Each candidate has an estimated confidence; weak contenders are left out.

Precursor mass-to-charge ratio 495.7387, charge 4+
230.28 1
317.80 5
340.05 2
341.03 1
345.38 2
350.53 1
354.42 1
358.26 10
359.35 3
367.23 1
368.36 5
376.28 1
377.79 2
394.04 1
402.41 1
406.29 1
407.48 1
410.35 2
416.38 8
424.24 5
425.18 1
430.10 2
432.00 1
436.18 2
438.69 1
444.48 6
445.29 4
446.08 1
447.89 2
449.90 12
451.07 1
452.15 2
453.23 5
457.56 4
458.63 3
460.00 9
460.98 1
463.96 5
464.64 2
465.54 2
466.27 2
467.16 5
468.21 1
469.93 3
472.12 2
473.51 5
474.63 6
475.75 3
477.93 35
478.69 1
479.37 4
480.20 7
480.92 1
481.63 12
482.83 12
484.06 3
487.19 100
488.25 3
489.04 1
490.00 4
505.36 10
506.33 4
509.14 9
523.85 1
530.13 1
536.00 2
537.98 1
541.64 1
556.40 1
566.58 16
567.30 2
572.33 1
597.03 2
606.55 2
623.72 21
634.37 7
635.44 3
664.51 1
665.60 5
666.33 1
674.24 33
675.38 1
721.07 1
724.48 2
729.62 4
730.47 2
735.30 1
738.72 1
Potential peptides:
* (+229.16)-QFETNDQC(+57.02)RPYHR - 0.98
Mods: a TMT 6/10/11-plex tag on the N-terminus and carbamidomethylation on C8; Elemental formula: C81[13C]4H127N26[15N]O26S; Theoretical neutral mass: 1978.9271 Da; Precursor mass error: -0.7 ppm; Bonds covered: 6 of 12; From protein: Sulfate transporter (SLC26A2, P50443); Protein positions: 41-53; Protein's organism: Homo sapiens; Precursor neutral mass: 1978.926 Da
What each peak is: [(358.26, "b1"), (359.35, "b1 isotope"), (449.90, "y10³⁺"), (482.83, "b6²⁺"), (505.36, "b2"), (506.33, "b2 isotope"), (509.14, "y7²⁺"), (566.58, "y8²⁺"), (623.72, "y9²⁺"), (634.37, "b3"), (635.44, "b3 isotope"), (674.24, "y10²⁺")]

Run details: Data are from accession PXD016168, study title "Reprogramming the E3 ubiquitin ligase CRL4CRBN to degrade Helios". The sample under study is from Homo sapiens. Conditions of this sample: run type: fraction series; strain: Jurkat; material: cells; health: T-cell acute lymphoblastic leukemia cell line; time: 4 hours; tmt channels: vehicle (DMSO) x3, ALV1 1 µM, ALV2 1 µM; fraction: 17. The proteins underwent trypsin digestion. The fragmentation method was CID, and the measurements were made on Orbitrap Fusion Lumos. MS2 resolution: low (0.5 m/z tolerance).